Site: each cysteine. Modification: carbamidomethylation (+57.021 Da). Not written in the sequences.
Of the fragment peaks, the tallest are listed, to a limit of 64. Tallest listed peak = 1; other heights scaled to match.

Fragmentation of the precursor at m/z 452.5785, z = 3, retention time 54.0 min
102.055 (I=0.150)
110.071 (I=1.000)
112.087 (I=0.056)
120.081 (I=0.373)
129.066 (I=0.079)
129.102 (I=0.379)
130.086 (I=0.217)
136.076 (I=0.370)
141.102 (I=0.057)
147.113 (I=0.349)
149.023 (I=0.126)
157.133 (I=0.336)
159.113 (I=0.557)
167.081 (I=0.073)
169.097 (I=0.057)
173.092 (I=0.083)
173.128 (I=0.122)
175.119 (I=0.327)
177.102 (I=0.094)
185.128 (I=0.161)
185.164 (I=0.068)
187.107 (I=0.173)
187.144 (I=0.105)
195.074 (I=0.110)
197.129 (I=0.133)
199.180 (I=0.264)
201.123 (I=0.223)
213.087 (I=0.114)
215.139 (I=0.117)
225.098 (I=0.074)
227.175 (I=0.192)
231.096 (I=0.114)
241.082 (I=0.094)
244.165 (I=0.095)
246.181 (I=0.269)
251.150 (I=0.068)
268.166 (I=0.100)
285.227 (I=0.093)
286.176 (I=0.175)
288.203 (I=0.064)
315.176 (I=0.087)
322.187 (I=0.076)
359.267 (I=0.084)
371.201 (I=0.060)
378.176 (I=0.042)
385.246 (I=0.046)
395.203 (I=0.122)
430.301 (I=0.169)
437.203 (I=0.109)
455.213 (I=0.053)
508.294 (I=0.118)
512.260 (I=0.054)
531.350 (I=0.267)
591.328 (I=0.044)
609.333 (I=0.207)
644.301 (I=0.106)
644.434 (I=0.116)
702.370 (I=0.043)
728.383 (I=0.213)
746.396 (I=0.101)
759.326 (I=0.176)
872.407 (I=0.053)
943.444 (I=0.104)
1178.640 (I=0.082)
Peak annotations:
y1	147.113
y3	371.201
y6	644.301
y7	759.326
y8	872.407
y9	943.444
b2	187.107
y1-18	129.102
y1-17	130.086
y3-18^2	177.102
b2-18	169.097
a2	159.113
imm(E)	102.055
imm(H)	110.071
Peptide candidates: {"SVLIAIDGSEHSK": "99%"}
PTMs: none
Elemental formula: C58H98N16O21
Share of listed intensity explained: 34%
From protein: Usp domain-containing protein (G4V5S2)
Protein positions: 18-30
Measured neutral mass: 1354.714 Da

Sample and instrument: The material is from Schistosoma mansoni. Experimental condition: material: male posterior third (back end); time: adult, 45 days after mouse infection; sex: male. The digest was prepared with trypsin.